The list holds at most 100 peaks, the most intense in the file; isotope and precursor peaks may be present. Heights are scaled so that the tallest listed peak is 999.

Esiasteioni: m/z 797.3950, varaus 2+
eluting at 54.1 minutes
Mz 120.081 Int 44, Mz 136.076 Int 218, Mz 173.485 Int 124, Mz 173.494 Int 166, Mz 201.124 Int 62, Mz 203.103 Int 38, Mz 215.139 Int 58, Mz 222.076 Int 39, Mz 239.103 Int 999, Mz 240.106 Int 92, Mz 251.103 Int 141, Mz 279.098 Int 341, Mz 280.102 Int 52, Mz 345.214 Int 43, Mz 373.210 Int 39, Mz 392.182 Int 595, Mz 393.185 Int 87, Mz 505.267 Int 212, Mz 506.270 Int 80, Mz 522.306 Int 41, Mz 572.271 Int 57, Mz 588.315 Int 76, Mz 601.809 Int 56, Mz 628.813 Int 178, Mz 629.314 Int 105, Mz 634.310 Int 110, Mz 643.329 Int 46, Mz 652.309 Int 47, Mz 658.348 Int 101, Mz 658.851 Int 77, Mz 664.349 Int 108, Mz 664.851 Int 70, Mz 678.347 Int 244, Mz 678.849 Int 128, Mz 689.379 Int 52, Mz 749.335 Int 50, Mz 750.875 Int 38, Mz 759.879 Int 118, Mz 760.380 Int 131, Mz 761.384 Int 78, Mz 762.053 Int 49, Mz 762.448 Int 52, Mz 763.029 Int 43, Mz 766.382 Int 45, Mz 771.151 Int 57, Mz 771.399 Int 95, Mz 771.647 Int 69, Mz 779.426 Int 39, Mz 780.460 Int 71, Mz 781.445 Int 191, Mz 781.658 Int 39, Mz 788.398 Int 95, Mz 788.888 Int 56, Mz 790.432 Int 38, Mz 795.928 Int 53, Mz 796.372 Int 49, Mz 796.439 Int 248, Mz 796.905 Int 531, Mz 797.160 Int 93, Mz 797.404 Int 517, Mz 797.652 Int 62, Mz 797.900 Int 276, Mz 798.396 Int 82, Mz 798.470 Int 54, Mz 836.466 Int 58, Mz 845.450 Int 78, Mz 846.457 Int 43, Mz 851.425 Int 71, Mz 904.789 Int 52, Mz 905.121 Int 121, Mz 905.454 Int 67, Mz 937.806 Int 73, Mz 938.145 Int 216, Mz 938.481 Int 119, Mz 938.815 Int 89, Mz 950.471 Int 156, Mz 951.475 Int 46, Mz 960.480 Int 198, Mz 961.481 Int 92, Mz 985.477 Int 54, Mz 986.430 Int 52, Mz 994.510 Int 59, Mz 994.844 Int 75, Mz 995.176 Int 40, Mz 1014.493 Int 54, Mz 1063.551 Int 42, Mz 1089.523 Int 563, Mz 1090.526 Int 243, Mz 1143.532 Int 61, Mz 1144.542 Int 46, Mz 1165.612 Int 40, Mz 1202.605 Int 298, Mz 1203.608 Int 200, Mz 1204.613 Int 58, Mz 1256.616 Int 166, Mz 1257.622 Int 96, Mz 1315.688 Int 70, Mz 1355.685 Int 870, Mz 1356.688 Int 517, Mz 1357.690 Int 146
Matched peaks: 239.103 is y(2) +YG; 588.315 is y(5) +HLV; 845.450 is y(8) +GTV; 960.480 is y(9) +D; 1089.523 is y(10) +E; 1202.605 is y(11) +I; 601.809 is y(11)++; 1315.688 is y(12) +L; 658.348 is y(12)++; 279.098 is b(2) +DY; 392.182 is b(3) +L; 505.267 is b(4) +I; 634.310 is b(5) +E; 749.335 is b(6) +D; 1143.532 is b(10); 572.271 is b(10)++; 1256.616 is b(11) +L; 628.813 is b(11)++; 1355.685 is b(12) +V; 678.347 is b(12)++; 759.879 is b(13)++ +Y; 750.875 is b(13)-H2O++; 251.103 is a(2); 788.888 is p-NH3++; 201.124 is int TV; 136.076 is imm(Y); 240.106 is y(2) isotope; 280.102 is b(2) isotope; 393.185 is b(3) isotope; 506.270 is b(4) isotope; 629.314 is b(11)++ isotope; 658.851 is y(12)++ isotope; 678.849 is b(12)++ isotope; 760.380 is b(13)++ isotope; 846.457 is y(8) isotope; 961.481 is y(9) isotope; 1090.526 is y(10) isotope; 1144.542 is b(10) isotope; 1203.608 is y(11) isotope; 1204.613 is y(11) 2nd isotope; 1257.622 is b(11) isotope; 1356.688 is b(12) isotope; 1357.690 is b(12) 2nd isotope
Putative peptide: DYLIEDGTVHLVYG [0.99]
Calculated mass: 1592.7722 Da | Backbone bonds with an ion: 10 of 13 | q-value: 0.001 | Peptide ends: one end was not made by the enzyme

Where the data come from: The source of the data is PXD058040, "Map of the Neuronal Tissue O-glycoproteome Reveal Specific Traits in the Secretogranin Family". The sample comes from Homo sapiens. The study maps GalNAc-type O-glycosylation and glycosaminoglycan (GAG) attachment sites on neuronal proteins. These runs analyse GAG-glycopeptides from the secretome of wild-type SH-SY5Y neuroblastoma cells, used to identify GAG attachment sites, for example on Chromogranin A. Experimental condition: strain: SH-SY5Y; material: conditioned culture medium (secretome); genotype: wild type; medium: serum-free RPMI. Proteolysis: trypsin. Instrument and fragmentation method: Orbitrap Fusion, HCD.